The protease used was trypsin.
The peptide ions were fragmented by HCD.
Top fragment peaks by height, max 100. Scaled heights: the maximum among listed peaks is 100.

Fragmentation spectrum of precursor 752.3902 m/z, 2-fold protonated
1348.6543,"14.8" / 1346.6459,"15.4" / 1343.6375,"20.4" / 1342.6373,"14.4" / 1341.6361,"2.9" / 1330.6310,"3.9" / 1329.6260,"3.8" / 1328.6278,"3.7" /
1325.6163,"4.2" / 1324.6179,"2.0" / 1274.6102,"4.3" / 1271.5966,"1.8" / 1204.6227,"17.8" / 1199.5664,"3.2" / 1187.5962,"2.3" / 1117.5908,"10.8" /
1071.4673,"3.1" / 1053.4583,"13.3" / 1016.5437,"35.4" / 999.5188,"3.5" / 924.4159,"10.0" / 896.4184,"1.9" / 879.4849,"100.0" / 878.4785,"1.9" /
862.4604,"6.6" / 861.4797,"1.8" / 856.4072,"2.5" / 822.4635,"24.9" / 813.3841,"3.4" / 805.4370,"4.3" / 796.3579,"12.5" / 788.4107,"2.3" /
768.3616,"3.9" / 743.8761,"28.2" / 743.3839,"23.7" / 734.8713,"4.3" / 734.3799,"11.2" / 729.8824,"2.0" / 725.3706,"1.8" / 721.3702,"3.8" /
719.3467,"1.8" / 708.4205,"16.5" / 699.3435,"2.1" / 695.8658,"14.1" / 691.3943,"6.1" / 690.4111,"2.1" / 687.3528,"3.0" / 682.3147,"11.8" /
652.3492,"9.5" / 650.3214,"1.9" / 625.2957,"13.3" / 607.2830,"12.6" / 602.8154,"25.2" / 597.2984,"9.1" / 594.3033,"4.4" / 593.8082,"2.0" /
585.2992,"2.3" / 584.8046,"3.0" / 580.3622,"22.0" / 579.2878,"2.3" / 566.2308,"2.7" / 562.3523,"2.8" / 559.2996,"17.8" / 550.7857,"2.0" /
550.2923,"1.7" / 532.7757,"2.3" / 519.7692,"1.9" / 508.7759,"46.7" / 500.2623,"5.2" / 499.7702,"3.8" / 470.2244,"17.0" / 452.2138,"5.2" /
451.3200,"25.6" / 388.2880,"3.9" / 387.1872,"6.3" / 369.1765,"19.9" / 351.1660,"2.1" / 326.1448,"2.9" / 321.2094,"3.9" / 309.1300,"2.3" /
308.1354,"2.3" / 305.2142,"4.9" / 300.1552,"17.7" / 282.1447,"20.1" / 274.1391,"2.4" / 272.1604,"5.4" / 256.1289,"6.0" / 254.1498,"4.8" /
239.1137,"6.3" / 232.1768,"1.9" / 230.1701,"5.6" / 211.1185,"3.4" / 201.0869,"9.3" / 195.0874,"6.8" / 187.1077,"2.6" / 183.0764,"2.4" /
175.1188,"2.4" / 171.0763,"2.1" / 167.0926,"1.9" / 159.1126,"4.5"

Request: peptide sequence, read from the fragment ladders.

Precursor m/z 752.3902, charge 2+, neutral mass 1502.766 Da.

y series | from C-terminus | start H2O + H+ (19.018):
y1 451.3200: +432.3022 = K(+304.21)
y2 580.3622: +129.0422 = E
y3 708.4205: +128.0583 = Q
y4 822.4635: +114.0430 = N
y5 879.4849: +57.0214 = G
y6 1016.5437: +137.0588 = H
y7 1117.5908: +101.0471 = T
y8 1204.6227: +87.0319 = S
Intact peptide (MH+) less the final y ion: 299.15 = a gap consistent with L/I + W

Reading the b ions from the N-terminus, with a proton (1.007) as the start:
b2 201.0869: +200.0796 = a gap consistent with A + E
b3 300.1552: +99.0683 = V
b4 387.1872: +87.0320 = S
b6 625.2957: +238.1085 = a gap consistent with H + T
b7 682.3147: +57.0190 = G
b8 796.3579: +114.0432 = N
b9 924.4159: +128.0580 = Q
b10 1053.4583: +129.0424 = E
From the final b ion to the full peptide (MH+, water subtracted): 432.30 = K(+304.21)

That gives <gap 200.0796>VSTHGNQEK(tmtpro); these steps do not settle the rest.

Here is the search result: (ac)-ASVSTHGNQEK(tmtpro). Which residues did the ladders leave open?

(ac)-AS accounts for the 200.0796 gap (calc. 200.080).
Peptide mass: 1502.765 Da (calculated).

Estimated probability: 0.99
Identified fragments:
  159.1126 SV-CO internal
  167.0926 HG-CO internal
  183.0764 b2-H2O
  187.1077 SV internal
  195.0874 HG internal
  201.0869 b2
  211.1185 TH-CO internal
  239.1137 TH internal
  256.1289 SVS-H2O internal
  272.1604 a3
  274.1391 SVS internal
  282.1447 b3-H2O
  300.1552 b3
  305.2142 cleaved tag
  308.1354 STH-H2O internal
  309.1300 HGN internal
  326.1448 STH internal
  369.1765 b4-H2O
  387.1872 b4
  451.3200 y1
  470.2244 b5-H2O
  499.7702 y6-H2O 2+
  500.2623 y6-NH3 2+
  508.7759 y6 2+
  550.2923 y7-H2O 2+
  550.7857 y7-NH3 2+
  559.2996 y7 2+
  562.3523 y2-H2O
  580.3622 y2
  593.8082 y8-H2O 2+
  594.3033 y8-NH3 2+
  597.2984 a6
  602.8154 y8 2+
  607.2830 b6-H2O
  625.2957 b6
  652.3492 y9 2+
  682.3147 b7
  687.3528 y10-NH3 2+
  690.4111 y3-H2O
  691.3943 y3-NH3
  695.8658 y10 2+
  708.4205 y3
  743.3839 parent-H2O 2+
  743.8761 parent-NH3 2+
  768.3616 a8
  796.3579 b8
  805.4370 y4-NH3
  822.4635 y4
  861.4797 y5-H2O
  862.4604 y5-NH3
  879.4849 y5
  896.4184 a9
  924.4159 b9
  999.5188 y6-NH3
  1016.5437 y6
  1053.4583 b10
  1117.5908 y7
  1187.5962 y8-NH3
  1204.6227 y8